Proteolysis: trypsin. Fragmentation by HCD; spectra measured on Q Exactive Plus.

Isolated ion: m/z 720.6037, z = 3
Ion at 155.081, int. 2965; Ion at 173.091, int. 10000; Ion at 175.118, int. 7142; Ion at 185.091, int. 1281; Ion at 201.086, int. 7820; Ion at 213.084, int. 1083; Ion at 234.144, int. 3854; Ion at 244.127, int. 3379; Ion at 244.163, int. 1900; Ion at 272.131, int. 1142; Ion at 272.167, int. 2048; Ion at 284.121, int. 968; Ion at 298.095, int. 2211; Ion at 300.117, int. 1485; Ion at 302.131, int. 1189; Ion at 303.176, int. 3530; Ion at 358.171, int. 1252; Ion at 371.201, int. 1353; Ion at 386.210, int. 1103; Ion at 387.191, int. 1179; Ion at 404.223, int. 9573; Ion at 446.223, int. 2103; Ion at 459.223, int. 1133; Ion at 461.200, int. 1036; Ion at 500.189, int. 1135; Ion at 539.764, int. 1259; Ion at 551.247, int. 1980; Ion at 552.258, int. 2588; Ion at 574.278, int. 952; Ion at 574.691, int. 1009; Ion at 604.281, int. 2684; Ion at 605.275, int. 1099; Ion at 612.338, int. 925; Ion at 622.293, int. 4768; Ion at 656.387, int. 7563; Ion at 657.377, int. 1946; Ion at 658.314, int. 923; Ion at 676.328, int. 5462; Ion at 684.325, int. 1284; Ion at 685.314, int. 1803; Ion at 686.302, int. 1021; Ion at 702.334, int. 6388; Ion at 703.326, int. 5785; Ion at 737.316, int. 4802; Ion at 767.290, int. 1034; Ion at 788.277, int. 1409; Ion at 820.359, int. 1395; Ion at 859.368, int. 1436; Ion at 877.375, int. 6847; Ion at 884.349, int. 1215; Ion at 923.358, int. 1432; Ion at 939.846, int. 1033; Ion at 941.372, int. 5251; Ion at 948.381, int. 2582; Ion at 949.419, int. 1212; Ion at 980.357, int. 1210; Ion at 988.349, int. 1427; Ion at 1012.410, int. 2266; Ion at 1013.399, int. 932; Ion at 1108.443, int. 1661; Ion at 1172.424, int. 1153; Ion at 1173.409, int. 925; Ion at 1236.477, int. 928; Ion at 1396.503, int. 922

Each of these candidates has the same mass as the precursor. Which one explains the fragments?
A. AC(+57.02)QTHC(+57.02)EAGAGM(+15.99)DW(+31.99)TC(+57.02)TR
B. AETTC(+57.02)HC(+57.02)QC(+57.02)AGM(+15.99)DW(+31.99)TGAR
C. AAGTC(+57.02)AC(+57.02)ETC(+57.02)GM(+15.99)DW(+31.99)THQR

Candidate B, AETTC(+57.02)HC(+57.02)QC(+57.02)AGM(+15.99)DW(+31.99)TGAR. Matched b and y ions: 1 for A, 14 for B and 2 for C.

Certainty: good, 90%
Peak identities:
173.091	a2
404.223	y4
201.086	b2
175.118	y1
877.375	y8-64
941.372	y8
737.316	y6
622.293	y5
303.176	y3
604.281	y5-18
1012.410	y9
298.095	internal C(+57.02)H
1108.443	y10-64
923.358	y8-18
988.349	b8
884.349	y7
980.357	y16(2+)
302.131	b3
387.191	y4-17
1172.424	y10
500.189	internal TTC(+57.02)H
386.210	y4-18
574.691	b9(2+)
284.121	b3-18